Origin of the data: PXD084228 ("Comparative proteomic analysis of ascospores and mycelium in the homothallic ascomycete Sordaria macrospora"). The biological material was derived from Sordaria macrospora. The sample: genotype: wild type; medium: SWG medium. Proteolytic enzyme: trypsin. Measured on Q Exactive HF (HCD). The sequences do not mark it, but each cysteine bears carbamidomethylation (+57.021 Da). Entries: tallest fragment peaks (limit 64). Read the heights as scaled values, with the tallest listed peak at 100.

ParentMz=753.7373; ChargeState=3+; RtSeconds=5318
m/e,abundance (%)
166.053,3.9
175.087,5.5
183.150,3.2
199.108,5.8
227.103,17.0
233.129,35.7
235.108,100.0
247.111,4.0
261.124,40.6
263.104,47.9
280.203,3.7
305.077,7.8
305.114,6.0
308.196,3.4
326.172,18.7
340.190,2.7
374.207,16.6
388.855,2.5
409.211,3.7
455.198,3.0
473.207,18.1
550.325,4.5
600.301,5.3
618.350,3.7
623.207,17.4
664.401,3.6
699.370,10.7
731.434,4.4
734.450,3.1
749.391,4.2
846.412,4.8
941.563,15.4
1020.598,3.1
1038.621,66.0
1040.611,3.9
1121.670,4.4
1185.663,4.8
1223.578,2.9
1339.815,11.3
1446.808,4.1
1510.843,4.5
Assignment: DFLPYLPEVM[+15.9949]PPLLELASAK - 90%
Mods: oxidation on M10
Molecular formula: C107H167N21O30S
Precursor mass error: -0.3 ppm
Matched intensity: 81%
Backbone bonds with an ion: 7 of 19
Organism: Sordaria macrospora
Stretches of unproven order: D1-F2, L3-L6, P7-V9, P12-L13, E15-K20
Peak annotations: internal-PE-CO = 199.11; internal-PE = 227.10; internal-PY-CO = 233.13; a2 = 235.11; internal-VM[+15.9949] = 247.11; internal-PY = 261.12; b2 = 263.10; internal-PPL = 308.20; internal-PEV = 326.17; internal-LPE = 340.19; internal-LPY = 374.21; internal-PEVM[+15.9949] = 473.21; internal-PPLLE = 550.33; y6 = 618.35; internal-PYLPEV = 699.37; y7 = 731.43; b6 = 749.39; y9 = 941.56; y10 = 1038.62; y11-CH4SO = 1121.67; y11 = 1185.66; y14 = 1510.84